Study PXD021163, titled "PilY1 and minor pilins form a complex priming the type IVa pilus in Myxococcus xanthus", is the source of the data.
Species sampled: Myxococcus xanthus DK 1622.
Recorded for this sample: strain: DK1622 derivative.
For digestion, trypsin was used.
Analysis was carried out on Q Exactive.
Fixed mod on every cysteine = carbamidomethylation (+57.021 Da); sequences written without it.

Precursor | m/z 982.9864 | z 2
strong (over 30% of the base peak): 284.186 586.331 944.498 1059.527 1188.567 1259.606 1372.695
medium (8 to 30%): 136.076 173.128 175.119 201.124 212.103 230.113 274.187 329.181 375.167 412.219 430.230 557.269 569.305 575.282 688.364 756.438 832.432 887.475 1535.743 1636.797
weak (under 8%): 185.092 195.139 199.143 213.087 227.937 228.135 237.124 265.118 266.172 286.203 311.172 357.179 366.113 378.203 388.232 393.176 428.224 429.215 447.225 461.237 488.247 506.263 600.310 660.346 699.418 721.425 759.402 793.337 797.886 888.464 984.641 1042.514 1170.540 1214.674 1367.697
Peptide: TVQTYLAEDGMGLPTNVR
Confidence in the match: firm
Could also be: none
Modifications: none | Molecular formula: C84H137N23O29S | Monoisotopic mass: 1963.9673 Da | Precursor error: -4.6 ppm | Bond coverage: 15 of 17 | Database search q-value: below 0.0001 | Source protein: Lipoprotein (MXAN_7039, Q1CWS1) | Position in protein: 953-970 | Species: Myxococcus xanthus | Measured neutral mass: 1963.958 Da | Order not shown by the fragments: T1-V2, P14-T15
Ions assigned:
136.076: imm Y
173.128: a2
175.119: y1
201.124: b2
212.103: QT-H2O internal
228.135: VQ internal
230.113: QT internal
237.124: TY-CO internal
265.118: TY internal
274.187: y2
311.172: b3-H2O
329.181: b3
375.167: QTY-H2O internal
378.203: TYL internal
388.232: y3
393.176: QTY internal
412.219: b4-H2O
430.230: b4
506.263: QTYL internal
569.305: y5-NH3
575.282: b5-H2O
586.331: y5
688.364: b6-H2O
699.418: y6
756.438: y7
759.402: b7-H2O
887.475: y8
944.498: y9
1059.527: y10
1188.567: y11
1259.606: y12
1372.695: y13
1535.743: y14
1636.797: y15